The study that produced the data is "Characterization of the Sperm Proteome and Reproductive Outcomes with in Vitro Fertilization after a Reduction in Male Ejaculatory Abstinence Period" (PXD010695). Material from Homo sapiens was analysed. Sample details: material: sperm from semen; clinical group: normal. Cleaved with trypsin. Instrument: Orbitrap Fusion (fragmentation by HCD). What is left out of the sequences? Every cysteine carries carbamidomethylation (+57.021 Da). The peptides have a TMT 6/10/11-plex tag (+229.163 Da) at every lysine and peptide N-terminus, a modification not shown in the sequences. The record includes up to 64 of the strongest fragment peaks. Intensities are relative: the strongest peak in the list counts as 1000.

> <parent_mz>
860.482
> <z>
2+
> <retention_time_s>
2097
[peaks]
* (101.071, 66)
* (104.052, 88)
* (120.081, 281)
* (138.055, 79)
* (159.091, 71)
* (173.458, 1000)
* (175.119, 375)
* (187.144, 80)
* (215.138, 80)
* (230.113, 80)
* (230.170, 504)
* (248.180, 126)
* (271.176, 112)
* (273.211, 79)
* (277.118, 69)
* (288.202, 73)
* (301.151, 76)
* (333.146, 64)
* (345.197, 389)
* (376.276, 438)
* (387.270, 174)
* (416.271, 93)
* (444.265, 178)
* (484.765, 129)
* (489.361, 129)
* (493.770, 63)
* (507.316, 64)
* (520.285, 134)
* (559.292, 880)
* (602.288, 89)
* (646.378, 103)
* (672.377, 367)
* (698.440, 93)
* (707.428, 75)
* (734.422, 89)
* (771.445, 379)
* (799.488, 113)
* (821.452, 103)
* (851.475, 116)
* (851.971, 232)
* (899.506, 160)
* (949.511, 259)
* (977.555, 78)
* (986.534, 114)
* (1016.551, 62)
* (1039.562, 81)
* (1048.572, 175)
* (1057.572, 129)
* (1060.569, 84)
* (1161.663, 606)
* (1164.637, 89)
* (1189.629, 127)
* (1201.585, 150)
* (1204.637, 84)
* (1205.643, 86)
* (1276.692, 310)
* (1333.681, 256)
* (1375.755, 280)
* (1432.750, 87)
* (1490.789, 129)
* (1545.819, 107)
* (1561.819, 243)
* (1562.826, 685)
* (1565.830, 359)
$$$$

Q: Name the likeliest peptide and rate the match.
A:
  DVDLVQSAFEVLR - 0.90

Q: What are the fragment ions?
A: {"imm. Q": 101.071, "imm. F": 120.081, "y1": 175.119, "cleaved tag": 230.170, "y2-NH3": 271.176, "internal FE": 277.118, "y2": 288.202, "b1": 345.197, "y3": 387.270, "a2": 416.271, "b2": 444.265, "b3": 559.292, "b4": 672.377, "y6": 734.422, "b5": 771.445, "y7": 821.452, "prec-H2O++": 851.475, "prec-NH3++": 851.971, "b6": 899.506, "y8": 949.511, "b7": 986.534, "b8-H2O": 1039.562, "y9": 1048.572, "b8": 1057.572, "y10": 1161.663, "b9": 1204.637, "b9 M+1": 1205.643, "y11": 1276.692, "b10": 1333.681, "y12": 1375.755, "b11": 1432.750}

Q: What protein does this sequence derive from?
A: Folliculin (FLCN, Q8NFG4), residues 380 to 392.

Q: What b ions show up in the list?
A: b1, b2, b3, b4, b5, b6, b7, b8, b9, b10 and b11.

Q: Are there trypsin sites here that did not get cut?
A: No missed sites.